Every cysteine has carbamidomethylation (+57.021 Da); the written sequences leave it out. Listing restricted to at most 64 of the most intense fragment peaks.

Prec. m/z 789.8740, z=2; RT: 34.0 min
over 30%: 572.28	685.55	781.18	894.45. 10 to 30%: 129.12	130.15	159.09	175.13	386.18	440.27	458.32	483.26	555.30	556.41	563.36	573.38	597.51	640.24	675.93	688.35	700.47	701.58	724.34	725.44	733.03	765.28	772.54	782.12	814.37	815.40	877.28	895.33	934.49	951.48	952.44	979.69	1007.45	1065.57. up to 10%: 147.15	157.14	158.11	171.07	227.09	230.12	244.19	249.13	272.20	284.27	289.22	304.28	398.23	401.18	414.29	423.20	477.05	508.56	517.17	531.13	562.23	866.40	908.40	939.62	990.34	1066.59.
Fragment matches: a2 = 129.12; b2 = 157.14; imm(W) = 159.09; y2 = 289.22; b4 = 386.18; y4-NH3 = 555.30; y4-NH3 iso1 = 556.41; y4 = 572.28; y4 iso1 = 573.38; y9++ = 597.51; y5 = 685.55; b7 = 765.28; parent-H2O++ = 781.18; y6 = 814.37; y6 iso1 = 815.40; a8 = 866.40; b8-NH3 = 877.28; b8 = 894.45; b8 iso1 = 895.33; y7-NH3 = 934.49; y7 = 951.48; y7 iso1 = 952.44; b9-NH3 = 990.34; b9 = 1007.45; y8 = 1065.57; y8 iso1 = 1066.59
Possible sequences:
  VGNDQNHELPWRN - near certain
Molecular formula: C67H99N23O22; Calculated monoisotopic mass: 1577.7335 Da; Intensity explained: 55%; Backbone bonds with an ion: 8 of 12; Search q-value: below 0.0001; From protein: Pantothenate synthetase (panC, A0R580); Position in protein: 302-314; Observed mass: 1577.733 Da

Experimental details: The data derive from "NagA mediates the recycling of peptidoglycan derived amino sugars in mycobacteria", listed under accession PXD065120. The sample was taken from Mycolicibacterium smegmatis. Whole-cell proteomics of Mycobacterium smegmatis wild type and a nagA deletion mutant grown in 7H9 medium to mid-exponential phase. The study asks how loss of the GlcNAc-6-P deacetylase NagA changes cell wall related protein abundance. Sample details: material: whole cells; medium: Middlebrook 7H9; time: mid-exponential phase (OD600 0.8); genotype: nagA deletion mutant. The digestion used trypsin. Instrument | Orbitrap Fusion. Fragments were measured at unit resolution, so match them within 0.5 m/z.